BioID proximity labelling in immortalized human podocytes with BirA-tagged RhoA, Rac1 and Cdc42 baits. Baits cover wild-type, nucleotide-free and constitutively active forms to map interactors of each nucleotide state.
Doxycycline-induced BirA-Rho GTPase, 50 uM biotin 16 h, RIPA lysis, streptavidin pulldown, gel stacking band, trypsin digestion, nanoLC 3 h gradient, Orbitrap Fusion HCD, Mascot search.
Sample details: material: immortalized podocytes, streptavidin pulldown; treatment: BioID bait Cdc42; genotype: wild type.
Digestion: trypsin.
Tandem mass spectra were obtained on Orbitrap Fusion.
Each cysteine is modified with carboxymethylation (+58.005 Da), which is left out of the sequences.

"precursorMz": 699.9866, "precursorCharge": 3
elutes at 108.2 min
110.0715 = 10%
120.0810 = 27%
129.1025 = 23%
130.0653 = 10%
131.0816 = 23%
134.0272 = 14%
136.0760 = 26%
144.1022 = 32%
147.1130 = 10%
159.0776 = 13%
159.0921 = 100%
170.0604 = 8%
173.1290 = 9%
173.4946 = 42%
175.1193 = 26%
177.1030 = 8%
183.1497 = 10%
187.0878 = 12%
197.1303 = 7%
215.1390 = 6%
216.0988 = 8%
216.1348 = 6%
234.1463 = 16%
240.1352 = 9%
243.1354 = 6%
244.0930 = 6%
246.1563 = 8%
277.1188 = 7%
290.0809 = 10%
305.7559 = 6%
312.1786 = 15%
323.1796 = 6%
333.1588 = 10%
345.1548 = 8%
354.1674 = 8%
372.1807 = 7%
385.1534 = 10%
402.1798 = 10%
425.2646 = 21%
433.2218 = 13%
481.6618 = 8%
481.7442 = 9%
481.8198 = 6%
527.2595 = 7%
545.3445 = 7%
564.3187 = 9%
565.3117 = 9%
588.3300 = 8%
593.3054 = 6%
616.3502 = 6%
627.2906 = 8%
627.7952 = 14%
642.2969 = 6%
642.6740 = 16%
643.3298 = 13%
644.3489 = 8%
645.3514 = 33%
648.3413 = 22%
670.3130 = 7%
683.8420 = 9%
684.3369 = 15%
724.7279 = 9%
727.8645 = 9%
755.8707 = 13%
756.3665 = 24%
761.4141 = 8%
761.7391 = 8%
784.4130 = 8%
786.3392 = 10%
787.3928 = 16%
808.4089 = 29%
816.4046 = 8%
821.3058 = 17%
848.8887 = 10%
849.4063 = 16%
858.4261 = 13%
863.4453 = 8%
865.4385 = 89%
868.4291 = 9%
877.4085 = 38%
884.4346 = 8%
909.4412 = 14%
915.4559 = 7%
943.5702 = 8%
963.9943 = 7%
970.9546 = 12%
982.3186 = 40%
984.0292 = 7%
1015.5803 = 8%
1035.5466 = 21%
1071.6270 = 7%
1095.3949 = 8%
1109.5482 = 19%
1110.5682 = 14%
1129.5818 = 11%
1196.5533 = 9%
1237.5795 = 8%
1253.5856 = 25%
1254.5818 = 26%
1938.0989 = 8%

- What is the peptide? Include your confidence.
  1) SAWGGEGSLGCGIGYGYLHR | 0.99

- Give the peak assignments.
  175.1193 (y1), 312.1786 (y2), 425.2646 (y3), 588.3300 (y4), 645.3514 (y5), 323.1796 (y5++), 808.4089 (y6), 865.4385 (y7), 433.2218 (y7++), 1035.5466 (y9), 1196.5533 (y10), 1253.5856 (y11), 627.2906 (y11++), 683.8420 (y12++), 755.8707 (y14++), 848.8887 (y16++), 877.4085 (y17++), 159.0776 (b2), 345.1548 (b3), 402.1798 (b4), 131.0816 (a2), 244.0930 (GGE internal), 110.0715 (immonium H), 136.0760 (immonium Y), 159.0921 (immonium W), 1254.5818 (y11 iso1)

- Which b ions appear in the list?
  b2, b3 and b4.

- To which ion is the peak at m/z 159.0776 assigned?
  The signal at m/z 159.0776 is annotated b2: the first 2 residues (SA), charge 1+.